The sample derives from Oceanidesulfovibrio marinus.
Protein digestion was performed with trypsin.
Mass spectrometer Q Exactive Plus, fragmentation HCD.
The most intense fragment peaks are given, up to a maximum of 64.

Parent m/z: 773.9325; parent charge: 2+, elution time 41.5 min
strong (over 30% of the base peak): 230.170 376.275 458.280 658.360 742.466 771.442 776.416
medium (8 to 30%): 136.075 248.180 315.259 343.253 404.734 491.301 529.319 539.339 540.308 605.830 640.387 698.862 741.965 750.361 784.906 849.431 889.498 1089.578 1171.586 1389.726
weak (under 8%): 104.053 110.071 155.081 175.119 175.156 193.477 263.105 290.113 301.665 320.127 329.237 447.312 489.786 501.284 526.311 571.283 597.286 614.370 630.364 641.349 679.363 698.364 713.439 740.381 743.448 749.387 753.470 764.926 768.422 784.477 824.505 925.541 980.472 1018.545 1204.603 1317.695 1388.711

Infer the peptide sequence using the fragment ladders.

Converting the precursor at m/z 773.9325 (2+) to neutral mass gives 1545.850 Da.

From the C-terminus, the y series, with water plus one proton (19.018) as its origin:
y1 376.275: +357.257 = K(+229.16)
y2 491.301: +115.026 = D
y4 679.363: +188.062 = possibly G + M, or S + T (order not shown)
y5 776.416: +97.053 = P
y6 889.498: +113.082 = L/I
y7 1018.545: +129.047 = E
y8 1089.578: +71.033 = A
y9 1204.603: +115.025 = D
Last y ion to whole peptide (MH+): 342.25 = L/I with the terminal +229.16

Series: b; read from: N-terminus; start: a proton (1.007):
b1 343.253: +342.246 = L/I with the terminal +229.16
b2 458.280: +115.027 = D
b3 529.319: +71.039 = A
b4 658.360: +129.041 = E
b5 771.442: +113.082 = L/I
b(n) 1171.586: +400.144 = a gap, left open
From the last b ion to the whole peptide (MH+ - H2O): 357.26 = K(+229.16)

Partial sequence: [TMT6plex]-LDAELP(188.062 Da)DK[TMT6plex]. L stands for leucine or isoleucine, which have the same mass.

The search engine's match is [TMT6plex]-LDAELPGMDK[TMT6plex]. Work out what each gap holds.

Gap 188.062 -> GM (188.062)
Calculated mass 1545.848 Da; observed 1545.850 Da.

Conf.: confident
Fragment ions:
376.28	y1
776.42	y5
230.17	cleaved tag
658.36	b4
458.28	b2
771.44	b5
343.25	b1
1089.58	y8
1171.59	b9
889.50	y6
315.26	a1
529.32	b3
491.30	y2
743.45	a5
1204.60	y9
764.93	prec-H2O^2
630.36	a4
679.36	y4
104.05	imm. M
1018.55	y7
155.08	int. PG
Apparently also in the isolation window: [TMT6plex]-AAELVAM[Oxidation]AVAK[TMT6plex] [z=2] - y2 447.31, b3 501.28, b4 614.37, b5 713.44, b6 784.48